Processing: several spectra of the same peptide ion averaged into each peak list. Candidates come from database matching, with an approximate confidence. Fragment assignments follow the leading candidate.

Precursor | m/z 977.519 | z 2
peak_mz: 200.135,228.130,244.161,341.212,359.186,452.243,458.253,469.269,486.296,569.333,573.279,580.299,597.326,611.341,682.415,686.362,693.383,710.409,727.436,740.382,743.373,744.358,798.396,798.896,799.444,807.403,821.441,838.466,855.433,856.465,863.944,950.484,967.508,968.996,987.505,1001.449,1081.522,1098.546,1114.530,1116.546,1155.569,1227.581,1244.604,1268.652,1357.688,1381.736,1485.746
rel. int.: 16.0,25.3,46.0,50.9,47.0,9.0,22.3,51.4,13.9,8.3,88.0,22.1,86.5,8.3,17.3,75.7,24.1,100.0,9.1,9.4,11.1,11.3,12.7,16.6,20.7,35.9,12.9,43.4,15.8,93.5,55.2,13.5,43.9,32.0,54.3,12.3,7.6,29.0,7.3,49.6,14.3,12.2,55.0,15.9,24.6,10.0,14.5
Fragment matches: 244.161 (y2); 359.186 (y3); 458.253 (y4); 573.279 (y5); 686.362 (y6); 799.444 (y7); 856.465 (y8); 987.505 (y9); 1116.546 (y10); 1244.604 (y11); 1357.688 (y12); 1485.746 (y13); 743.373 (y13^2); 807.403 (y14^2); 863.944 (y15^2); 228.130 (b2); 341.212 (b3); 469.269 (b4); 597.326 (b5); 710.409 (b6); 838.466 (b7); 967.508 (b8); 1098.546 (b9); 1155.569 (b10); 1268.652 (b11); 1381.736 (b12); 1227.581 (y11-NH3); 798.396 (y14-H2O^2); 798.896 (y14-NH3^2); 855.433 (y15-NH3^2); 452.243 (b4-NH3); 580.299 (b5-NH3); 693.383 (b6-NH3); 821.441 (b7-NH3); 950.484 (b8-NH3); 1081.522 (b9-NH3); 200.135 (a2); 569.333 (a5); 682.415 (a6); 968.996 (p-NH3^2)
Candidate: NILQQLQEMGIIDVDPK (confidence 0.99)
Modifications: none | Calculated mass: 1953.0241 Da | Share of listed intensity explained: 95%

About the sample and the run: organism=Zea mays. Precursor fragmentation: CID.